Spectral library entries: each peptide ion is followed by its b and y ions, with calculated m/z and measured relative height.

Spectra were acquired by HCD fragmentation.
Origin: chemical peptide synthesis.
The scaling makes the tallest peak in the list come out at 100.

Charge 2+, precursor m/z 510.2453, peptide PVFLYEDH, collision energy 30
pic 156.077 / 36 (y1)
pic 197.128 / 68 (b2)
pic 271.104 / 30 (y2)
pic 344.197 / 26 (b3)
pic 400.146 / 20 (y3)
pic 457.281 / 6 (b4)
pic 563.210 / 45 (y4)
pic 620.344 / 2 (b5)
pic 676.294 / 29 (y5)
pic 823.362 / 100 (y6)
pic 922.430 / 24 (y7)

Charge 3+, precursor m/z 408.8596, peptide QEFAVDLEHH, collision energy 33
pic 156.077 / 100 (y1)
pic 258.108 / 22 (b2)
pic 268.135 / 12 (y4++)
pic 293.136 / 39 (y2)
pic 375.182 / 9 (y6++)
pic 405.177 / 27 (b3)
pic 422.178 / 35 (y3)
pic 476.214 / 16 (b4)
pic 535.262 / 30 (y4)
pic 650.289 / 80 (y5)
pic 749.358 / 18 (y6)
pic 820.395 / 15 (y7)

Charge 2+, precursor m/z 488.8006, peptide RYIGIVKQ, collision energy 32
pic 147.076 / 100 (y1)
pic 275.171 / 32 (y2)
pic 320.172 / 2 (b2)
pic 374.240 / 5 (y3)
pic 433.256 / 3 (b3)
pic 490.277 / 17 (b4)
pic 603.361 / 66 (b5)
pic 702.430 / 89 (b6)
pic 830.525 / 64 (b7)